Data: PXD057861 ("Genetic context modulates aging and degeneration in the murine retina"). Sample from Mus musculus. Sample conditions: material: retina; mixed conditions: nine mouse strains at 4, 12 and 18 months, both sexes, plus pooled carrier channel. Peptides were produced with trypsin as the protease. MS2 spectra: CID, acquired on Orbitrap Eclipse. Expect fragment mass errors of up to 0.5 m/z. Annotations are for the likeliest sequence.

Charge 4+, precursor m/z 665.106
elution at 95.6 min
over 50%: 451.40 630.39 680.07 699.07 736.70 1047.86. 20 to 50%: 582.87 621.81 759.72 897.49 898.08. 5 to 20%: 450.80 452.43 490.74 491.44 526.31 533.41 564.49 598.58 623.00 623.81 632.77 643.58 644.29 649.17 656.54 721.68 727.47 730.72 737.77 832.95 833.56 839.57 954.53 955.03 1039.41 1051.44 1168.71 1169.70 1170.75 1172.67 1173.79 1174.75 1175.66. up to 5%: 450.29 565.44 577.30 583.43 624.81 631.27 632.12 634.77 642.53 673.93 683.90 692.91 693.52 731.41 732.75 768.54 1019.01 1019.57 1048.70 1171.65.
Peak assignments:
451.40  y1 +K[+304.2071]
564.49  y2 +I
759.72  b11(2+)
832.95  b12(2+) +F
897.49  b13(2+) +E
954.53  b14(2+) +N
1019.01  b15(2+) +E
1047.86  b16(2+) +G
533.41  a3
452.43  y1 M+1
565.44  y2 M+1
Shortlist:
1. [+304.2071]-ANAAAYLQHLC[+57.0215]FENEGIK[+304.2071]	very high
Elemental formula: C106[13C]14H187N27[15N]4O34S
Explained intensity: 30%
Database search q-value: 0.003
Organism: Mus musculus
Precursor neutral mass: 2656.395 Da
Order taken from the database: A1-C11